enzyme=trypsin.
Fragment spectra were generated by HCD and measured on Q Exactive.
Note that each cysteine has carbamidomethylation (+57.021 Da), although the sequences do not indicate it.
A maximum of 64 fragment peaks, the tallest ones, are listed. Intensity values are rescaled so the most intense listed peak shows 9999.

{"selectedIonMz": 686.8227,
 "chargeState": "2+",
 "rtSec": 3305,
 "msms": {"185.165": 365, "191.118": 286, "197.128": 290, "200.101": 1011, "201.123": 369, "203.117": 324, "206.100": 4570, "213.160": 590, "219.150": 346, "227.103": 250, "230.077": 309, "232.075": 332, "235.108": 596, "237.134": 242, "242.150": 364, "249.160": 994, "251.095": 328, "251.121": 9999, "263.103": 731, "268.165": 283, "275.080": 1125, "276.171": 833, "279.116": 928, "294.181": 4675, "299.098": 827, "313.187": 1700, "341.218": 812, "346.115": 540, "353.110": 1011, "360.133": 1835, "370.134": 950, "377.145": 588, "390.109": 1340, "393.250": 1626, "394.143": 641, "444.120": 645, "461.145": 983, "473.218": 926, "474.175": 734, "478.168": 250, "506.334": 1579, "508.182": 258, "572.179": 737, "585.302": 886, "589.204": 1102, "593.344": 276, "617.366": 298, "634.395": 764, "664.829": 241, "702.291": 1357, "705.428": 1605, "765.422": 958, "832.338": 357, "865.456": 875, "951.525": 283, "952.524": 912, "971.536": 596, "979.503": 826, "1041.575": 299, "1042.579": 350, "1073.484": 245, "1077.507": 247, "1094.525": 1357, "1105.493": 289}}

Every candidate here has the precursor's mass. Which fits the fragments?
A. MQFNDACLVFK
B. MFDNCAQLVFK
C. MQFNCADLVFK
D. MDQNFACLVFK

Candidate B. b and y ions matched in the spectrum: 3 for A, 11 for B, 3 for C and 3 for D.

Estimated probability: 99%
What each peak is: a2 251.12, y2 294.18, int. CAQ 360.13, int. AQL 313.19, y3 393.25, y6 705.43, y4 506.33, y9 1094.53, int. DNC 390.11, int. NC 275.08, int. AQ 200.10, int. DNCA 461.15, b2 279.12, int. CAQL 473.22, y7 865.46, y2-H2O 276.17, y8 979.50, int. QLV 341.22, y5 634.40, int. NCAQ 474.18, int. FD 263.10, b3 394.14, int. FD-CO 235.11, int. LV 213.16, int. FDN 377.15, int. NCA 346.12, int. LV-CO 185.17, int. QL 242.15, int. CA 232.08, int. DN 230.08, y5-NH3 617.37, b4 508.18, y9-NH3 1077.51